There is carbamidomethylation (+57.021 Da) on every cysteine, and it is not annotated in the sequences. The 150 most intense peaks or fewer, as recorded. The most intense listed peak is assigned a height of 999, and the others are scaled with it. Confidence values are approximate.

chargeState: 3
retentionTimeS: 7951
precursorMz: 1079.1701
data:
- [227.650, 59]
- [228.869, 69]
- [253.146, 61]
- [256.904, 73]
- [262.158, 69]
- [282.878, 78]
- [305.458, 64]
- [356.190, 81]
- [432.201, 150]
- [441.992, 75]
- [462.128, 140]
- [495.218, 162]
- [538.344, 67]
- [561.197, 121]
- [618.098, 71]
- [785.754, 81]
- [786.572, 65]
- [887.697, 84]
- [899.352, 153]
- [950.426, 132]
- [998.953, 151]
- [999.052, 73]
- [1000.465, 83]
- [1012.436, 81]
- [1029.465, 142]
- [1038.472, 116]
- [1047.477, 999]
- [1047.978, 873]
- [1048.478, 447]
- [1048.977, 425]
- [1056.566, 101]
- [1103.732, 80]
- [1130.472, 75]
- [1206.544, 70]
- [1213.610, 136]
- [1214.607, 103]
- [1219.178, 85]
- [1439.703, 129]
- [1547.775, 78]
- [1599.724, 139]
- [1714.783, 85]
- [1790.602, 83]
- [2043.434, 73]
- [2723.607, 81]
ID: DACDVLNQLIPPGQDCPEPLHTYGLPCR (prob. 0.90)
Elemental formula: C138H215N39O45S3
Error: -0.4 ppm
Explained intensity: 71%
Bond coverage: 10 of 27
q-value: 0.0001
Protein: Ganglioside GM2 activator (GM2A, A0A671UHM3)
Taxon: Sparus aurata
Measured neutral mass: 3234.488 Da
Residues whose order the peaks leave open: D1-D4, L6-L9, G13-D15, P17-E18, P19-L25, P26-R28
Assignments: 432.20 = y3, 1213.61 = y10, 1439.70 = y12, 1599.72 = y13, 950.43 = y16²⁺, 998.95 = y17²⁺, 1047.48 = y18²⁺, 462.13 = b4, 561.20 = b5, 1029.47 = b9, 1038.47 = y18-H2O²⁺, 899.35 = b8-NH3, 1012.44 = b9-NH3, 356.19 = LNQ internal, 495.22 = PPGQD internal, 1047.98 = y18²⁺ isotope, 1048.48 = y18²⁺ 2nd isotope, 1048.98 = y18²⁺ 3rd isotope, 1214.61 = y10 isotope

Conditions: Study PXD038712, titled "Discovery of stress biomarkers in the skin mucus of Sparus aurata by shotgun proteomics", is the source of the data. Material from Sparus aurata was analysed. Protein cleavage by trypsin. The spectra were recorded on Q Exactive.